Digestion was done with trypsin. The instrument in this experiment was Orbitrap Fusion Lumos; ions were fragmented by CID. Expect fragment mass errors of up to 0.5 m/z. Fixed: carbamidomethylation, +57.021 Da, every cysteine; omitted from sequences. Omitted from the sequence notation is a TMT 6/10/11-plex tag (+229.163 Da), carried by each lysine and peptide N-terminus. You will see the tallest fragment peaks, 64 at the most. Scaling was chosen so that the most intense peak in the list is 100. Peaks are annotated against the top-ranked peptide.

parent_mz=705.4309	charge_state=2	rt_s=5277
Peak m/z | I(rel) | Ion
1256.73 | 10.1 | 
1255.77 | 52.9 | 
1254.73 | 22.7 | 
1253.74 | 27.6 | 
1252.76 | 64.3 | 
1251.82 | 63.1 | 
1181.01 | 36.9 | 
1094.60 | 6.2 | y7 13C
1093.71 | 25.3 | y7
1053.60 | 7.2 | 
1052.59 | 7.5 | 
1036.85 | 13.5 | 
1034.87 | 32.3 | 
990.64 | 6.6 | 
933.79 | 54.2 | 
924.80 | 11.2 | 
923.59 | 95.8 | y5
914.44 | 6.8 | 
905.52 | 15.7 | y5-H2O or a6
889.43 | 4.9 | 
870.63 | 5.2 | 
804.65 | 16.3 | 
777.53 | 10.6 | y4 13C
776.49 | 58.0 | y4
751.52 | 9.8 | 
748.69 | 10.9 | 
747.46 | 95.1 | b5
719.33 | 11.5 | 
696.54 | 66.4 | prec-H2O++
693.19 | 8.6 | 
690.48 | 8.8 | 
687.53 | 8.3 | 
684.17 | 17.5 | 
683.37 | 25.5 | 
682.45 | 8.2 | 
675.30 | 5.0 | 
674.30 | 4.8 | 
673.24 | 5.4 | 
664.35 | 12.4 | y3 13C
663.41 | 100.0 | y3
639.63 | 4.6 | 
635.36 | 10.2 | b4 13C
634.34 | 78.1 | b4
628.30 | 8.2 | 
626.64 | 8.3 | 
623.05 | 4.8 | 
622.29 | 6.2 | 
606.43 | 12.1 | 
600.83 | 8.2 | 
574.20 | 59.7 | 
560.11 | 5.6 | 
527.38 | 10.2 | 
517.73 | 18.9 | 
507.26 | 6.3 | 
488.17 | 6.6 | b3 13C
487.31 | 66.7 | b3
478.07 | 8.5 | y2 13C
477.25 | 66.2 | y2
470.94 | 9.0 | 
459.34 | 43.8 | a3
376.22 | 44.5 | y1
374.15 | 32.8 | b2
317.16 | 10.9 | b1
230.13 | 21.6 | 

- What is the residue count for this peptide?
  Its length is 8 residues.

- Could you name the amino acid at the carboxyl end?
  Lysine, symbol K.

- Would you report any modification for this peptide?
  Modifications to report: none.

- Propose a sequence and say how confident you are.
  SGIFLWTK (confidence 0.99)

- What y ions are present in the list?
  y1, y2, y3, y4, y5 and y7.